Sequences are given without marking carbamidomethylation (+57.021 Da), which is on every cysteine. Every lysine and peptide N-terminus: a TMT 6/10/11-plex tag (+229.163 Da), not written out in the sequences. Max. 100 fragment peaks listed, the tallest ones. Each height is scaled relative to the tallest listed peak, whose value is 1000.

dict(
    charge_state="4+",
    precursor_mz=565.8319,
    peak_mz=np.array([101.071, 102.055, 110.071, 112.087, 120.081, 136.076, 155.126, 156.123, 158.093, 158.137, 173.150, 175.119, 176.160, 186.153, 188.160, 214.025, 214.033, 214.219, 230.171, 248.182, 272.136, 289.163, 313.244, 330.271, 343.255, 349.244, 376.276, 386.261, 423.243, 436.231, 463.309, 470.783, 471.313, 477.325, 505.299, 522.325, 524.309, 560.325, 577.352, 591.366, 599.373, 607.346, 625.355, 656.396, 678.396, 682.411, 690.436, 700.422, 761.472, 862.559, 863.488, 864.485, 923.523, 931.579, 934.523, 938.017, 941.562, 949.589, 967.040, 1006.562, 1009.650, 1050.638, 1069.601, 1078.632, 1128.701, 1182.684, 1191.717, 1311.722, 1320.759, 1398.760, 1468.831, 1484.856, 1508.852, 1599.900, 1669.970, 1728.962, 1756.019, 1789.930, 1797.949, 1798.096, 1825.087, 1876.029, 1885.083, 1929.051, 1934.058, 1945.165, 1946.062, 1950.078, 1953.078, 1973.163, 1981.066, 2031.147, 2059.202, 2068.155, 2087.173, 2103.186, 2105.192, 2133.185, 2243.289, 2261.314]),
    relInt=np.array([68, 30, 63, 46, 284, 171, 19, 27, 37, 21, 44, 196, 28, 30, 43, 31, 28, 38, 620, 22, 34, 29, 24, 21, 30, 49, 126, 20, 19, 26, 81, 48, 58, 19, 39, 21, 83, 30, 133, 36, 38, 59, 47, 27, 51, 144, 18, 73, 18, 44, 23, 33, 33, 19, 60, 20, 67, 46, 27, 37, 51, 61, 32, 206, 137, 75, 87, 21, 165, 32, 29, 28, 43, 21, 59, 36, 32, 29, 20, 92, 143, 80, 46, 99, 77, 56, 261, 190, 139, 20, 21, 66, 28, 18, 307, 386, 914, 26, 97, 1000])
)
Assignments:
Imm-Q 101.07
Imm-E 102.06
Imm-R-NH3 112.09
Imm-F 120.08
y(1)-NH3 158.09
y(1) 175.12
whole tag 230.17
y(2)-NH3 272.14
y(2) 289.16
a(1) 349.24
y(3) 436.23
y(5)++ 470.78
b(2) 505.30
b(3) 862.56
y(5)-NH3 923.52
b(4)-H2O 931.58
b(4) 949.59
a(5) 1050.64
y(6) 1069.60
b(5) 1078.63
y(7) 1182.68
b(6) 1191.72
y(8) 1311.72
b(7) 1320.76
y(9) 1398.76
y(10) 1756.02
b(9) 1825.09
Assignment: FQKSELEFKFNR
How sure: almost certain, 99%
Could also be: none close
Modified residues: only the fixed ones
Elemental formula: C97[13C]12H169N22[15N]3O26
Calculated monoisotopic mass: 2259.2984 Da
Mass error: +0.0 ppm
Cleavages seen: 9 of 11
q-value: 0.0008
From protein: N-acetylneuraminate-9-phosphate synthase (NANS, Q9NR45)
Protein positions: 53-64
Species: Homo sapiens
Neutral mass: 2259.298 Da

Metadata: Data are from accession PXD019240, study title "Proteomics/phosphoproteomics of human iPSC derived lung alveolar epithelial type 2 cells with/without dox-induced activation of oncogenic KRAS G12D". The sample analysed here came from Homo sapiens. The sample: strain: iPSC line with NKX2-1 GFP and SFTPC tdTomato reporters; material: iPSC-derived alveolar epithelial type 2 cells; genotype: doxycycline-inducible KRAS G12D in AAVS1; extract: whole proteome; tmt mix: doxycycline vs vehicle. The protein sample was treated with trypsin for digestion. Instrument of acquisition: Q Exactive HF-X. Multiply charged fragments may be listed at their singly charged m/z, since the data were charge-deconvoluted.